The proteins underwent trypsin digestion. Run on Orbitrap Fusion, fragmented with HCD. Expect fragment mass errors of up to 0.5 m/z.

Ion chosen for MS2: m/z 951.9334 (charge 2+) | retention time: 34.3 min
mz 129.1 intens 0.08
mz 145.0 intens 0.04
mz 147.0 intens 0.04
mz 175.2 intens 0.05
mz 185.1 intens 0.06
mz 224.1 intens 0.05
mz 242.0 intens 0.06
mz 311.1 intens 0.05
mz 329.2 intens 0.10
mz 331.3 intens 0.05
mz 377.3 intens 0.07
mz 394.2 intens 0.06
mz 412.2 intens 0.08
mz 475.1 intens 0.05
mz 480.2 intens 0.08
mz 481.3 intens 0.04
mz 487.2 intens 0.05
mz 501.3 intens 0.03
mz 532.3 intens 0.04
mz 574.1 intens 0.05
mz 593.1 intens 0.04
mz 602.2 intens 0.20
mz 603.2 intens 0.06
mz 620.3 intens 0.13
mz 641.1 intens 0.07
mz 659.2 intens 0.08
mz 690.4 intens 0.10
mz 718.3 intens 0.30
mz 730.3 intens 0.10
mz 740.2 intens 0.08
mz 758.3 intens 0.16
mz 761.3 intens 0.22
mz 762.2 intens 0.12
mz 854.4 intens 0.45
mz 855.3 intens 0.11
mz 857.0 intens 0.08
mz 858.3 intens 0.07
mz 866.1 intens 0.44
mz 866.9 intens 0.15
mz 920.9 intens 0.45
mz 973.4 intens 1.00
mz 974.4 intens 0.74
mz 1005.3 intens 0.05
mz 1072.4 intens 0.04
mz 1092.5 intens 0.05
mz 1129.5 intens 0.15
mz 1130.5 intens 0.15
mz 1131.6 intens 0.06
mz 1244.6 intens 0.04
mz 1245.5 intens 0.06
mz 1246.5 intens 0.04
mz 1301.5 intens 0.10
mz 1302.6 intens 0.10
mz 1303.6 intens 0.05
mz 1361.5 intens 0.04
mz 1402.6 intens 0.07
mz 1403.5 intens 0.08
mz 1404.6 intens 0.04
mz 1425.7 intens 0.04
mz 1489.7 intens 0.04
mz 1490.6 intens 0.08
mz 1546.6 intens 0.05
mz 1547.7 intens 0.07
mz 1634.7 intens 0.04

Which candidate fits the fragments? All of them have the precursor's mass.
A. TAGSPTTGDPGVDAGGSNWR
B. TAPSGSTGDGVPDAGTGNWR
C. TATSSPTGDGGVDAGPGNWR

Which one? B, TAPSGSTGDGVPDAGTGNWR.

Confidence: very high, 99%
Peaks accounted for: 145.0: a2+, 175.2: y1+, 242.0: a3+, 329.2: a4+, 475.1: y3+, 501.3: b6+, 532.3: y4+, 574.1: a7+, 602.2: b7+, 603.2: b7+ iso1, 641.1: b8-H2O+, 659.2: b8+, 690.4: y6+, 761.3: y7+, 762.2: y7+ iso1, 857.0: y18-H2O++, 866.1: y18++, 973.4: y9+, 974.4: y9+ iso1, 1072.4: y10+, 1129.5: y11+, 1244.6: y12+, 1301.5: y13+, 1402.6: y14+, 1489.7: y15+, 1546.6: y16+